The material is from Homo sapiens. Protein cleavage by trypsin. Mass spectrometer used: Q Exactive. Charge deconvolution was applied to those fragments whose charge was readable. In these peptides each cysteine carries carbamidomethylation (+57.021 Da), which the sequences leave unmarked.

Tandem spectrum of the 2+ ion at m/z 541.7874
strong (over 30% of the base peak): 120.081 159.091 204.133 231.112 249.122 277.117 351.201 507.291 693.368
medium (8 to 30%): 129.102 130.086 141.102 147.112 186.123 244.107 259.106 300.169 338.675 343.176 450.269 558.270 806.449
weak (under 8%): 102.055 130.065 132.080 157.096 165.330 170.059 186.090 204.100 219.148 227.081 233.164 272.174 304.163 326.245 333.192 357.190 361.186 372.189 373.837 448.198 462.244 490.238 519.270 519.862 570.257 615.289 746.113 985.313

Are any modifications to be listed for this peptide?
No reportable modification.

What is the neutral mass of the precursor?
Evaluating 2 × (m/z − 1.00728) gives 1081.560 Da.

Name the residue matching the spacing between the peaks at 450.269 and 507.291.
Gap: 57.022 | Match: glycine (G) | Residue mass: 57.021

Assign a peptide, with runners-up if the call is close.
EFIWGVFGK
Probability correct: 99%

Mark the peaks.
* 102.06 = a1+
* 120.08 = Imm-F
* 129.10 = y1-H2O+
* 130.09 = y1-NH3+
* 147.11 = y1+
* 157.10 = internal GV
* 159.09 = Imm-W
* 186.12 = y2-H2O+
* 204.13 = y2+
* 244.11 = internal WG
* 249.12 = a2+
* 259.11 = b2-H2O+
* 272.17 = internal IW-CO
* 277.12 = b2+
* 300.17 = internal IW
* 304.16 = internal GVF
* 333.19 = y3-H2O+
* 338.68 = y6-NH3++
* 343.18 = internal WGV
* 351.20 = y3+
* 357.19 = internal IWG
* 361.19 = internal GVFG
* 372.19 = b3-H2O+
* 450.27 = y4+
* 507.29 = y5+
* 558.27 = b4-H2O+
* 615.29 = b5-H2O+
* 693.37 = y6+
* 806.45 = y7+

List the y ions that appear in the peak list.
y1, y2, y3, y4, y5, y6 and y7.